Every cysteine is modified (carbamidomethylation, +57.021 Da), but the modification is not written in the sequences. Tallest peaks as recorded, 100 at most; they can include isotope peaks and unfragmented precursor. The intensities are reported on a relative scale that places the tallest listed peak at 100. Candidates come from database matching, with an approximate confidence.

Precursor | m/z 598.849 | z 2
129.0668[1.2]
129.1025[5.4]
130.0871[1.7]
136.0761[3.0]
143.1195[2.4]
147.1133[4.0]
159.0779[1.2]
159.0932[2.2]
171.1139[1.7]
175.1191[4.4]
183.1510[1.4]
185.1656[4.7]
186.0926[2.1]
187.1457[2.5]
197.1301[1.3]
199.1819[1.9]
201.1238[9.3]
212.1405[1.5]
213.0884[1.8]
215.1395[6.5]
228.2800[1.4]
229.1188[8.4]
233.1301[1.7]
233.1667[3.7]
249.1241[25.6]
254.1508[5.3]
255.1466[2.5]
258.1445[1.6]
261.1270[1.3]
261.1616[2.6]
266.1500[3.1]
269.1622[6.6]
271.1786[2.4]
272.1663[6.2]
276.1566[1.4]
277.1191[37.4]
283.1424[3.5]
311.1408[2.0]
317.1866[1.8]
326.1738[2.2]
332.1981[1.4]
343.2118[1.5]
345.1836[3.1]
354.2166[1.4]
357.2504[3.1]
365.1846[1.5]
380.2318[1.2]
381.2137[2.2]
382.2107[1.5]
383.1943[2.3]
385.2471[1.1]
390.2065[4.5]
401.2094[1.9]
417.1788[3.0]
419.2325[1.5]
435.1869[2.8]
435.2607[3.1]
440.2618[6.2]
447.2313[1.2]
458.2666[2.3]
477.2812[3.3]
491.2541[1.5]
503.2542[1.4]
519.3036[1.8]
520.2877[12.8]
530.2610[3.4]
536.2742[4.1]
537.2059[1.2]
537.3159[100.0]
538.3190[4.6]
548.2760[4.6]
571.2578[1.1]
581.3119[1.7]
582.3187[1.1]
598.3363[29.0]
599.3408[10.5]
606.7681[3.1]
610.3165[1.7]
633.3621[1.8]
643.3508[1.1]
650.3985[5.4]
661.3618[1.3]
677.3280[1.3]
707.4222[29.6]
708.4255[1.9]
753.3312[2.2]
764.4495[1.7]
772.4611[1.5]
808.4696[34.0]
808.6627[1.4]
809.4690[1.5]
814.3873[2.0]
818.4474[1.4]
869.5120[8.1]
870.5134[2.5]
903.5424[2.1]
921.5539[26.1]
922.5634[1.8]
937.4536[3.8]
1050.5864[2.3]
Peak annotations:
147.1133  y1 +K
772.4611  y7
869.5120  y8 +P
435.2607  y8^2
229.1188  b2 +DL
610.3165  b6
1050.5864  b10
129.1025  y1-18
130.0871  y1-17
201.1238  a2
870.5134  y8 13C
Candidate peptides: {"DLVPGQVVELK": "85%"}
Backbone bonds with an ion: 5 of 10
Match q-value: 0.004
Residues whose order the peaks leave open: D1-L2, G5-Q6, V7-L10

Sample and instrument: Sample species: Bombyx mori. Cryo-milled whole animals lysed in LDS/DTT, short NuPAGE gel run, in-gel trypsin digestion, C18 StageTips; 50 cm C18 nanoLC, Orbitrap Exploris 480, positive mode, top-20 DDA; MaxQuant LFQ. Experimental condition: material: whole animal; time: pupa, day 3 post-pupation; stage: pupa. The proteins underwent trypsin digestion. For these measurements the instrument was Orbitrap Exploris 480 and fragmentation was done by HCD.